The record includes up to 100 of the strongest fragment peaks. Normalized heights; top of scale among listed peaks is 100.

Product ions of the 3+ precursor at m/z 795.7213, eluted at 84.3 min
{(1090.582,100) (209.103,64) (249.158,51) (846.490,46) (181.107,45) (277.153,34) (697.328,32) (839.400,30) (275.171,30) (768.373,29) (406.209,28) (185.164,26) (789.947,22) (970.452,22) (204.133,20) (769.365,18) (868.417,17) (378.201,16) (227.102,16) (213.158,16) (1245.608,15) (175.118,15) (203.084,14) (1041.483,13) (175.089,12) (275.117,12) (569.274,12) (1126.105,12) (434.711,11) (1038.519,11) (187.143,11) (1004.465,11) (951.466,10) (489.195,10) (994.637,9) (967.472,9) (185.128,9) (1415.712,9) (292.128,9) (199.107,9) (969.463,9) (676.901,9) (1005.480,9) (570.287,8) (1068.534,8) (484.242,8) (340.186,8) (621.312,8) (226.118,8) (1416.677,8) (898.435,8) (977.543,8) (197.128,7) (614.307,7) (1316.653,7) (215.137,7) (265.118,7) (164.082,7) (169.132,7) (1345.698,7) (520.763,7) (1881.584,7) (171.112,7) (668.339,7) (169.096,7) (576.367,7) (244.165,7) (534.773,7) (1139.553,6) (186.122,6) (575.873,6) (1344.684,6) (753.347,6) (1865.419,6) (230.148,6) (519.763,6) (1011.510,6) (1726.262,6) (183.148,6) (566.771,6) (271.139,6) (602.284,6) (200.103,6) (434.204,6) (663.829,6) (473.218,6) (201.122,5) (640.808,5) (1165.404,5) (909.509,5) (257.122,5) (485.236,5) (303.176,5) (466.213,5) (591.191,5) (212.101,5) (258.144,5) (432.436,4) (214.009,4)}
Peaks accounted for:
  204.133 y2
  275.171 y3
  406.209 y4
  569.274 y5
  697.328 y7
  768.373 y8
  839.400 y9
  970.452 y10
  1041.483 y11
  1004.465 y20^2+
  277.153 b2
  378.201 b3
  1245.608 b11
  1344.684 b12
  1415.712 b13
  186.122 y2-H2O
  258.144 y3-NH3
  614.307 b11-H2O^2+
  663.829 b12-H2O^2+
  249.158 a2
  200.103 internal-AAG
  271.139 internal-AAGA
  292.128 internal-GAY
  668.339 internal-PAVRED
  1345.698 b12 isotope
Peptide call: LYTPAVREDEAVAMAAGAYMAGK - 99%
Molecular formula: C104H165N27O33S2; Theoretical neutral mass: 2384.1505 Da; Error: -3.5 ppm; Intensity explained: 33%; Backbone bonds with an ion: 12 of 22; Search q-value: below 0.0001; From protein: Sulfopyruvate decarboxylase, alpha subunit (comD, A0A0K2G8W0); Location: 39-61; Neutral mass: 2384.142 Da

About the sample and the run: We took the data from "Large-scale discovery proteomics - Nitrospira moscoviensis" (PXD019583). Source organism: Nitrospira moscoviensis. The protease used was trypsin. Mass spectrometer: Q Exactive.